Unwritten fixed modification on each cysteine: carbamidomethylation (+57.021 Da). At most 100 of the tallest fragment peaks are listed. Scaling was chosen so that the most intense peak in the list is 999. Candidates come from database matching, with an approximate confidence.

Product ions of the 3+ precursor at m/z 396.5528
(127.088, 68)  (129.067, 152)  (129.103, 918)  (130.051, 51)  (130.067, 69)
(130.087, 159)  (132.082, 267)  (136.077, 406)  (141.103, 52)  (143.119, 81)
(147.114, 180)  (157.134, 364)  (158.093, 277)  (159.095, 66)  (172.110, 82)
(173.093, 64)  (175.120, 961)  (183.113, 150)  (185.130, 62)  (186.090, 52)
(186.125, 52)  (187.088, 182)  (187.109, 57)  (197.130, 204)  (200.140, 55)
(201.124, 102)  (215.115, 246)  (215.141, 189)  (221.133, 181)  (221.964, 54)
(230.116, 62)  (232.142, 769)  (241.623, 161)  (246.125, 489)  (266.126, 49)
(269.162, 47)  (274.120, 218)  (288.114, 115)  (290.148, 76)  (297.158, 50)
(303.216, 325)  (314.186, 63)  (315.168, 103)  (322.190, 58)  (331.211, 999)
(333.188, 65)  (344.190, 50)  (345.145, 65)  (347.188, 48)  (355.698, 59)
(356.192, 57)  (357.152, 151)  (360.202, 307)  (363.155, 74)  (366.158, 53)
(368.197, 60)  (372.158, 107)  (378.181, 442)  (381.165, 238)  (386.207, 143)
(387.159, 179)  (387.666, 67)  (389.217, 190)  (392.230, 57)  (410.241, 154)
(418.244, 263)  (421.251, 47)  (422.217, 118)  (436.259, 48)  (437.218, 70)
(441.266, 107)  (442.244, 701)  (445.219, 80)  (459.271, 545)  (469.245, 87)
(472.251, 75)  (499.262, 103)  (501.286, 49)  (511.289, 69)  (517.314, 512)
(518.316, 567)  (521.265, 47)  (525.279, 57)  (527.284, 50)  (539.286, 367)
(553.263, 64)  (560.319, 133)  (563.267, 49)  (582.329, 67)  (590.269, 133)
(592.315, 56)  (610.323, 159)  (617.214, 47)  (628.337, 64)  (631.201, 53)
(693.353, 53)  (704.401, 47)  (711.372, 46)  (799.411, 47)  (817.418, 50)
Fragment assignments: 175.120: y(1), 232.142: y(2), 331.211: y(3), 459.271: y(4), 560.319: y(5), 817.418: y(8), 628.337: b(6), 158.093: y(1)-NH3, 215.115: y(2)-NH3, 314.186: y(3)-NH3, 442.244: y(4)-NH3, 799.411: y(8)-H2O, 410.241: b(4)-H2O, 539.286: b(5)-H2O, 610.323: b(6)-H2O, 711.372: b(7)-H2O, 356.192: b(7)-H2O^2, 215.141: a(2), 297.158: KGE-H2O internal, 315.168: KGE internal, 386.207: KGEA internal, 159.095: y(1)-NH3 iso1
Candidate sequences:
1) EIKGEATQVGR, probability 99%
Formula: C49H86N16O18 | Precursor error: +5.0 ppm | Explained intensity: 36% | Order taken from the database: E1-K3, G4-A6

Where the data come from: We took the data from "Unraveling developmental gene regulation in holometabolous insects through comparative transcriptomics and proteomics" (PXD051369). The sample originates from Bombyx mori. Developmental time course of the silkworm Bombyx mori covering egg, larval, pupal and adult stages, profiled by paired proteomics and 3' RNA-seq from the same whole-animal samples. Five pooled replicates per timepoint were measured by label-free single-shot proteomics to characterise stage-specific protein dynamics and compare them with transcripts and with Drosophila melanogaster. Sample details: material: whole animal; time: egg, freshly laid (white); stage: egg. Protein digestion was performed with trypsin. Precursors were fragmented using HCD; instrument: Orbitrap Exploris 480.